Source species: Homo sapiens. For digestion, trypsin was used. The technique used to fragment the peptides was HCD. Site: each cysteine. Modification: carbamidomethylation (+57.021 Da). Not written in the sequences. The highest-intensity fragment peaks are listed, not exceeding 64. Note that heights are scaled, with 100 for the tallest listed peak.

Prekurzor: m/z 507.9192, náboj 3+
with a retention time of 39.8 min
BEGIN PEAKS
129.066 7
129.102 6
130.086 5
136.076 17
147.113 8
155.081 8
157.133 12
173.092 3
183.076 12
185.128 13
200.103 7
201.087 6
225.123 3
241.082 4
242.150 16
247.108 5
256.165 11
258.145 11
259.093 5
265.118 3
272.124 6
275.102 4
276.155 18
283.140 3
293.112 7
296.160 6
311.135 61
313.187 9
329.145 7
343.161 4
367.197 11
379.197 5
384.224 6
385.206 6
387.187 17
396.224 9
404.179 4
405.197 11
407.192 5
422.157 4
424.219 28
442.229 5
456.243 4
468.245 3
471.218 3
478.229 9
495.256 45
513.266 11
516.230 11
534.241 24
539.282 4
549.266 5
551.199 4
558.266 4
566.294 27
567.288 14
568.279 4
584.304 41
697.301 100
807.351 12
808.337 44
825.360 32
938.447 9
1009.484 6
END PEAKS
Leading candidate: EAQLAALQYEEEK (0.99)
Explained intensity: 84% | Bond coverage: 11 of 12 | From protein: DISP complex protein LRCH3 (LRCH3, Q96II8) | Neutral mass: 1520.736 Da | Order taken from the database: E1-A2
Ions assigned:
- y(1)-H2O, 129.102
- y(1)-NH3, 130.086
- imm Y, 136.076
- y(1), 147.113
- int. LA-CO, 157.133
- a(2), 173.092
- b(2)-H2O, 183.076
- int. LA, 185.128
- int. AQ, 200.103
- b(2), 201.087
- int. EE-H2O, 241.082
- int. QL, 242.150
- int. LAA, 256.165
- y(2)-H2O, 258.145
- int. EE, 259.093
- int. YE-CO, 265.118
- int. YE-H2O, 275.102
- y(2), 276.155
- int. YE, 293.112
- b(3)-H2O, 311.135
- int. AQL, 313.187
- b(3), 329.145
- int. AQLA, 384.224
- y(3)-H2O, 387.187
- y(6)-H2O^2+, 404.179
- y(3), 405.197
- int. YEE, 422.157
- b(4)-H2O, 424.219
- b(4), 442.229
- b(5)-H2O, 495.256
- b(5), 513.266
- y(4)-H2O, 516.230
- y(4), 534.241
- int. YEEE, 551.199
- b(6)-H2O, 566.294
- b(6), 584.304
- y(5), 697.301
- y(6)-H2O, 807.351
- y(6)-NH3, 808.337
- y(6), 825.360
- y(7), 938.447
- y(8), 1009.484